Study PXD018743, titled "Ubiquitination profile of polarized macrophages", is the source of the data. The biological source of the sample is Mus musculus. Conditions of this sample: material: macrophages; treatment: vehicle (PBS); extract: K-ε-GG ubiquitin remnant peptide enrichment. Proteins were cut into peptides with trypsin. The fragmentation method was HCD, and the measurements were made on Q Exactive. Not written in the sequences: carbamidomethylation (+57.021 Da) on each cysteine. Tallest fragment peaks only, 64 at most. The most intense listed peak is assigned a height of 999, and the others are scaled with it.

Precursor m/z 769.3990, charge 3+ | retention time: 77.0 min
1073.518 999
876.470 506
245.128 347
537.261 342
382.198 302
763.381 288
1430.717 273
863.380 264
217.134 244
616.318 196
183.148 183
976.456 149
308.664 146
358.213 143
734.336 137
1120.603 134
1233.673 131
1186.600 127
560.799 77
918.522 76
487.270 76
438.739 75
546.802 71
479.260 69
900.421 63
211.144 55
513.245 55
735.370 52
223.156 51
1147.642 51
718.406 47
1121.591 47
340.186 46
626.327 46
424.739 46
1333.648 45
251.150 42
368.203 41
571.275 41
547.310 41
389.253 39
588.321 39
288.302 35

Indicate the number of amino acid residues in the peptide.
It has 18 residues.

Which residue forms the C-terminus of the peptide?
Residue: arginine (R).

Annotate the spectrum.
{"y4": 571.28, "y5": 734.34, "y6": 863.38, "y7": 976.46, "y8": 1073.52, "y8²⁺": 537.26, "y9": 1186.60, "y11": 1430.72, "b2": 251.15, "b4": 479.26, "b5": 616.32, "b5²⁺": 308.66, "b6": 763.38, "b6²⁺": 382.20, "b7": 876.47, "b7²⁺": 438.74, "b8²⁺": 487.27, "b9²⁺": 560.80, "b10": 1233.67, "a2": 223.16, "a5": 588.32, "int(IP-CO)": 183.15, "int(IP)": 211.14, "int(PF-CO)": 217.13, "int(PF)": 245.13, "int(PLE)": 340.19, "int(FIP)": 358.21, "int(IDHF)": 513.25}

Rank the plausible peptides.
HLIDHFIPFLPLEYCHVR
P(correct): 99%

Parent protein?
Torsin-3A (Tor3a, Q9ER38), residues 315 to 332.

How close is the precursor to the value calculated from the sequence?
The mass error is -3.4 ppm, as the calculated m/z is 769.4016.